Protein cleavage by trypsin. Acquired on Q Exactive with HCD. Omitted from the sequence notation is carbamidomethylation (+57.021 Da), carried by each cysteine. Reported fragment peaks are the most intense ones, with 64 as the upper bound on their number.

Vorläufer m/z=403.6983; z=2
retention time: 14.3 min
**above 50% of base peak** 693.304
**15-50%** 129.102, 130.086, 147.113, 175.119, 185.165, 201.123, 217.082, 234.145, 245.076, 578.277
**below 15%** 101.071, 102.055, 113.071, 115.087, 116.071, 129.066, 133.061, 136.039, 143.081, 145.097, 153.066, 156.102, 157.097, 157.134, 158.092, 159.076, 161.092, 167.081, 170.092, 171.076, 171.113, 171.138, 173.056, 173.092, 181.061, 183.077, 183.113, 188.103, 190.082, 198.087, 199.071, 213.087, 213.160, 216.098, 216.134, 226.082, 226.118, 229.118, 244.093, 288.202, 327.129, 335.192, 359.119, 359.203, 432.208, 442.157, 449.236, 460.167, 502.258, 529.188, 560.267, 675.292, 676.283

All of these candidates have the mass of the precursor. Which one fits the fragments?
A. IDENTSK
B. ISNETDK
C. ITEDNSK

(A)
The counts of b and y ions that match are 7 for A, 3 for B and 3 for C.

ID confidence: very strong
Ions assigned: 147.11 is y1, 234.15 is y2, 335.19 is y3, 449.24 is y4, 578.28 is y5, 693.30 is y6, 229.12 is b2, 129.10 is y1-H2O, 130.09 is y1-NH3, 216.13 is y2-H2O, 432.21 is y4-NH3, 560.27 is y5-H2O, 675.29 is y6-H2O, 676.28 is y6-NH3, 201.12 is a2, 188.10 is int(NT-CO), 198.09 is int(NT-H2O), 216.10 is int(NT), 217.08 is int(DE-CO), 226.08 is int(EN-H2O), 244.09 is int(EN), 245.08 is int(DE), 359.12 is int(DEN), 460.17 is int(DENT), 102.06 is immonium E